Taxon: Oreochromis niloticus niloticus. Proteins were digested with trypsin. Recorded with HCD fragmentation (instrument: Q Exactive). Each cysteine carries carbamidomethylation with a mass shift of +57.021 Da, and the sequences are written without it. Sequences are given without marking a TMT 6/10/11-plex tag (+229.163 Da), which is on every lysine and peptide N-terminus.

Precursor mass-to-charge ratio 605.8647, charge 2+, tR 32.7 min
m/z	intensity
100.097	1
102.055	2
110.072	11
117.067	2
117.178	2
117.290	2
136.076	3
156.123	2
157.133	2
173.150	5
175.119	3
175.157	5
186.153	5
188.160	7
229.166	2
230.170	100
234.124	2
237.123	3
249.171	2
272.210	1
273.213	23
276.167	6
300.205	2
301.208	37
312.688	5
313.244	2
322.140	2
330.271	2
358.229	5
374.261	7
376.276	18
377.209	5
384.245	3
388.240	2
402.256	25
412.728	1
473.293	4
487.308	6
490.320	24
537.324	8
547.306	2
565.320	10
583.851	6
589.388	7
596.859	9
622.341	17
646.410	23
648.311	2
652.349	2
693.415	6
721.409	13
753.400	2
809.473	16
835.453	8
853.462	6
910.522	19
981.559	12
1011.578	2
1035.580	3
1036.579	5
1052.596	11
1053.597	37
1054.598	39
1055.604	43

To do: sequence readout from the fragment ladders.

The precursor m/z of 605.8647 at charge 2+ translates to a neutral mass of 1209.715 Da.

The y series goes from the C-terminus, and its starting value is water plus a proton (19.018):
y1 376.276: +357.258 = K(+229.16)
y2 490.320: +114.044 = N
y3 589.388: +99.068 = V
y4 646.410: +57.022 = G
y5 809.473: +163.063 = Y
y6 910.522: +101.049 = T
From the last y ion to the whole peptide (MH+): 300.20 = A with the terminal +229.16

For the b series, read from the N-terminus and start from a proton (1.007):
b1 301.208: +300.201 = A with the terminal +229.16
b2 402.256: +101.048 = T
b3 565.320: +163.064 = Y
b4 622.341: +57.021 = G
b5 721.409: +99.068 = V
b6 835.453: +114.044 = N
The gap from the last b ion to the whole peptide (MH+, less water) is 357.26, which corresponds to K(+229.16)

Peptide match ATYGVNK; calc. mass 1209.712 Da.

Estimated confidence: secure
Assignments: immonium Y at 136.076; cleaved tag at 230.170; a1+ at 273.213; b1+ at 301.208; int. TYG at 322.140; a2+ at 374.261; y1+ at 376.276; b2-H2O+ at 384.245; b2+ at 402.256; y2-NH3+ at 473.293; y2+ at 490.320; a3+ at 537.324; b3-H2O+ at 547.306; b3+ at 565.320; y3+ at 589.388; precursor-H2O++ at 596.859; b4+ at 622.341; y4+ at 646.410; a5+ at 693.415; b5+ at 721.409; y5+ at 809.473; b6+ at 835.453; y6+ at 910.522